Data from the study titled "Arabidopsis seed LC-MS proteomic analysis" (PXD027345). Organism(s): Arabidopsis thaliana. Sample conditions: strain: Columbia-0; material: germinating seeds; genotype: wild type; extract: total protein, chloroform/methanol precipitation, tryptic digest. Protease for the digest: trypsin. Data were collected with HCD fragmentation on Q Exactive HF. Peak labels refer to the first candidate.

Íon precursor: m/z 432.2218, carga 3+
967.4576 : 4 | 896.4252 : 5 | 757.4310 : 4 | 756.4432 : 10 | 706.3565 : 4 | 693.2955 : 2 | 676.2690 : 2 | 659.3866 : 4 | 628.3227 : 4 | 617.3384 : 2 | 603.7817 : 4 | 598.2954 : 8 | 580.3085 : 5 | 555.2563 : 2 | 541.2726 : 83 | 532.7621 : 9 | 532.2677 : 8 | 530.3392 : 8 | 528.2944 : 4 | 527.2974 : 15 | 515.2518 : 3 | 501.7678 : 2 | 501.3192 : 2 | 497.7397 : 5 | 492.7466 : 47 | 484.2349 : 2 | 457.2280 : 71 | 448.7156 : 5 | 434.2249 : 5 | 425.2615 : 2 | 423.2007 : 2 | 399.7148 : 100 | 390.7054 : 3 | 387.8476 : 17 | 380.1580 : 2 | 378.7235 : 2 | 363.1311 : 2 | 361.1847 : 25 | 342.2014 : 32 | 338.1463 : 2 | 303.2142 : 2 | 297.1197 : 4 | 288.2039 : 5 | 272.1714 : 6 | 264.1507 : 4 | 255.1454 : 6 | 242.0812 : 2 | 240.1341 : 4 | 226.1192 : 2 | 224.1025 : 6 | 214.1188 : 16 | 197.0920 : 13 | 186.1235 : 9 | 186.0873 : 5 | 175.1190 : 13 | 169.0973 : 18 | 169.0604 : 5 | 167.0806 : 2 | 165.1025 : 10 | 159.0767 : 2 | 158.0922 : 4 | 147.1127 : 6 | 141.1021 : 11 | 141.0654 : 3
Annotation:
ion	m/z
y1	175.1190
y2	272.1714
y5	527.2974
y5++	264.1507
y6++	342.2014
y7++	399.7148
y8++	457.2280
y9++	492.7466
y10++	541.2726
y10+++	361.1847
y11++	598.2954
b2	214.1188
y1-NH3	158.0922
y2-NH3	255.1454
y7-H2O++	390.7054
y8-NH3	896.4252
y8-NH3++	448.7156
y9-NH3	967.4576
y9-NH3++	484.2349
y10-H2O++	532.2677
y10-NH3++	532.7621
b2-NH3	197.0920
a2	186.1235
internal SA-H2O	141.0654
internal PA-CO	141.1021
internal SA	159.0767
internal PA	169.0973
internal PAN(deam)DR	555.2563
Interpretation: VNPAN(deam)DRPSAPR - 0.99
Molecular formula: C53H87N19O19
Calculated mass: 1293.6426 Da
Backbone bonds with an ion: 9 of 11
Neutral mass: 1293.644 Da
Stretches of unproven order: P8-A10